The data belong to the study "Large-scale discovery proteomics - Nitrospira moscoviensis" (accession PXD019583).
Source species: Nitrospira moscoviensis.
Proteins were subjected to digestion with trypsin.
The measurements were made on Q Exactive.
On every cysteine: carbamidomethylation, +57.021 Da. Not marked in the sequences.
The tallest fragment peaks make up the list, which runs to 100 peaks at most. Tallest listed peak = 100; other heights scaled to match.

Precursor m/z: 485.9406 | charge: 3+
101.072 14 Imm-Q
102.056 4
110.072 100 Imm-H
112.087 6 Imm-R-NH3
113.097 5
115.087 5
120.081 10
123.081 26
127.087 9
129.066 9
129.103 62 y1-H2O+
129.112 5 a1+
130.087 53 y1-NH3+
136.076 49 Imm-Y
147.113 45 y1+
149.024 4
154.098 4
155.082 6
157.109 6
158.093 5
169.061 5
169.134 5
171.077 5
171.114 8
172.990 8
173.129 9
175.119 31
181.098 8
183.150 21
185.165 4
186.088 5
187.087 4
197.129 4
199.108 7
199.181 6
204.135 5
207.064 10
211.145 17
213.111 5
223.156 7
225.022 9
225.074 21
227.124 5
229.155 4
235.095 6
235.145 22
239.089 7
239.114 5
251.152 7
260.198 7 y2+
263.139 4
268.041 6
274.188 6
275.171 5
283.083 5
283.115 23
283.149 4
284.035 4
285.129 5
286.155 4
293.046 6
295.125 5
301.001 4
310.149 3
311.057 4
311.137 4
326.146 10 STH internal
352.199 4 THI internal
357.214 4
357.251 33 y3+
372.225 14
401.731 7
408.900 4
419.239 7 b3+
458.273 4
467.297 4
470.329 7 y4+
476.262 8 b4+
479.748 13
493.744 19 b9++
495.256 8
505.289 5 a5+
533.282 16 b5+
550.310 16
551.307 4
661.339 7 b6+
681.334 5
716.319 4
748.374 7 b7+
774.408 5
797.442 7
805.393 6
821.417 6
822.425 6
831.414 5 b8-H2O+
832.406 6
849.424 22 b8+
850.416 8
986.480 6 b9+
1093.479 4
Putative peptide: RVYGGQSTHIPLK
Confidence: secure, 99%
Modifications: none
Chemical formula: C65H106N20O18
Error: +0.4 ppm
Matched intensity: 46%
Cleavages seen: 10 of 12
From protein: Protein translocase subunit SecY (secY, A0A0K2G9W1)
Species: Nitrospira moscoviensis
Order not shown by the fragments: R1-Y3